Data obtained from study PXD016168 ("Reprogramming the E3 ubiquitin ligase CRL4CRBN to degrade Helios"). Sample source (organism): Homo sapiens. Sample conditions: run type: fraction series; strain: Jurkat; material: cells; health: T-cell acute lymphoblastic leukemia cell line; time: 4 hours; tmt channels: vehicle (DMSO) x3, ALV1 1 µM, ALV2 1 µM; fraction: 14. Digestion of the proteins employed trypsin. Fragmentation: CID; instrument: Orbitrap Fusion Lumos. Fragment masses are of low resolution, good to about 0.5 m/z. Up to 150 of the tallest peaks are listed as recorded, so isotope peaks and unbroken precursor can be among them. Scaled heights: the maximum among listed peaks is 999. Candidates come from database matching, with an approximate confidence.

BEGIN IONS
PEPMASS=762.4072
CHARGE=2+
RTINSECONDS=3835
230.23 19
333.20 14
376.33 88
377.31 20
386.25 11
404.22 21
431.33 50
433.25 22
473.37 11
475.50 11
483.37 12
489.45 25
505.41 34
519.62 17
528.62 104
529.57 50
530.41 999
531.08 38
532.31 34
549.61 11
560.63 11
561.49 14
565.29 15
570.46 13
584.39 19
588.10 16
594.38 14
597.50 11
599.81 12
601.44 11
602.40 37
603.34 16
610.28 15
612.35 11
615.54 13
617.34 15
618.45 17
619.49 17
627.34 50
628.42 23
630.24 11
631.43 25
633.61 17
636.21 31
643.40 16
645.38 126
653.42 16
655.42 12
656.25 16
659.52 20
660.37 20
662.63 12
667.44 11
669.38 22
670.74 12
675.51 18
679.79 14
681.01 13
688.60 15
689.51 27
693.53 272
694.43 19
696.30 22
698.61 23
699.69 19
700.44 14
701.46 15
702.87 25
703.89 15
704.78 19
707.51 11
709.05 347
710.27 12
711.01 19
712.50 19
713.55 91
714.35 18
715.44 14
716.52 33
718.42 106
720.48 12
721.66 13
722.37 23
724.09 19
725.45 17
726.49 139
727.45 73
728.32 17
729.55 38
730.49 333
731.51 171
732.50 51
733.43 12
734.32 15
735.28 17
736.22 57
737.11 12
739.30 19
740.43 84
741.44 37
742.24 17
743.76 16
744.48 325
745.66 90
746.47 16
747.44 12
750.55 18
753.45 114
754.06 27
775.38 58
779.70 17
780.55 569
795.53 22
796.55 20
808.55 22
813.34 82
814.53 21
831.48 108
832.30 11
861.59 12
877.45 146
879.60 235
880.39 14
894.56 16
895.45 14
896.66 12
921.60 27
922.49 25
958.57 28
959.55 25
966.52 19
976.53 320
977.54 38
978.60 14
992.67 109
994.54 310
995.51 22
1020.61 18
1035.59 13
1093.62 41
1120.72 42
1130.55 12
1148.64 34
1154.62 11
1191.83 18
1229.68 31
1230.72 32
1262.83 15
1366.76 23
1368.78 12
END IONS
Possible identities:
* TC[+57.0215]AAQLVSYPGK[+229.1629] (firm)
Chemical formula: C64[13C]4H111N16[15N]O20S; Calculated mass: 1522.8017 Da; Precursor error: -1.2 ppm; Matched intensity: 53%; Backbone bonds with an ion: 8 of 11; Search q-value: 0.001; Protein's organism: Homo sapiens; Precursor neutral mass: 1522.800 Da
Matched peaks:
376.33  y1
377.31  y1 iso1
404.22  b4
433.25  y2
530.41  y3
532.31  b5
627.34  b6-H2O
645.38  b6
693.53  y4
694.43  y4 iso1
716.52  a7
726.49  b7-H2O
744.48  b7
745.66  b7 iso1
753.45  p-H2O++
780.55  y5
813.34  b8-H2O
831.48  b8
832.30  b8 iso1
879.60  y6
976.53  b9-H2O
992.67  y7
994.54  b9
995.51  b9 iso1
1120.72  y8
1148.64  b11